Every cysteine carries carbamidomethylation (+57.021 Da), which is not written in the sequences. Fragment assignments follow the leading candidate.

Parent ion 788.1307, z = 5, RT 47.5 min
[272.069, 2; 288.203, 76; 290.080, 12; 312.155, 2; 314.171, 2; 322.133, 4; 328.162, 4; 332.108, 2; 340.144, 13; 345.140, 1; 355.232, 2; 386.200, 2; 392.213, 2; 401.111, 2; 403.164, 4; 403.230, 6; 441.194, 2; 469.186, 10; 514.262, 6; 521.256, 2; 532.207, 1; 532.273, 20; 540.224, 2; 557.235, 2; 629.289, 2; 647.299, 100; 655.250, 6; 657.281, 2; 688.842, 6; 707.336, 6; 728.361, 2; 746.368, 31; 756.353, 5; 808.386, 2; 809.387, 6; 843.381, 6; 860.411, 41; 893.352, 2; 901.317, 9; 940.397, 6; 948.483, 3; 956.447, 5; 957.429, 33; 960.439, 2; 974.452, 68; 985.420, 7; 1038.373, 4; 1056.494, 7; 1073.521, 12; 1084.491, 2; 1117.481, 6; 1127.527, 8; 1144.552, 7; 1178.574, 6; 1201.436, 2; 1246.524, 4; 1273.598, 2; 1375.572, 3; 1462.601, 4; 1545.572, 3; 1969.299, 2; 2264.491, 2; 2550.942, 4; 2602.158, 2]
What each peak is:
288.203  y2
403.230  y3
532.273  y4
647.299  y5
746.368  y6
860.411  y7
974.452  y8
1073.521  y9
1144.552  y10
1273.598  y11
340.144  b3
469.186  b4
540.224  b5
655.250  b6
901.317  b8
1038.373  b9
1201.436  b10
1545.572  b13
2550.942  b21
386.200  y3-NH3
514.262  y4-H2O
629.289  y5-H2O
728.361  y6-H2O
843.381  y7-NH3
956.447  y8-H2O
957.429  y8-NH3
1056.494  y9-NH3
1127.527  y10-NH3
322.133  b3-H2O
441.194  a4
272.069  int EC-H2O
290.080  int EC
314.171  int LEA
328.162  int VNN
332.108  int ESD
345.140  int SEQ
403.164  int CEL
532.207  int ECEL
Top candidate: AMHEADMDHYSEQKQESDECELEAVNNVDEDLR (0.99)
Mods: only the fixed ones; Share of listed intensity explained: 86%; Bond coverage: 19 of 32; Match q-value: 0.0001; Protein's organism: Schistosoma mansoni; Precursor neutral mass: 3935.617 Da

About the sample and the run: The specimen is from Schistosoma mansoni. Peptides were produced with trypsin as the protease.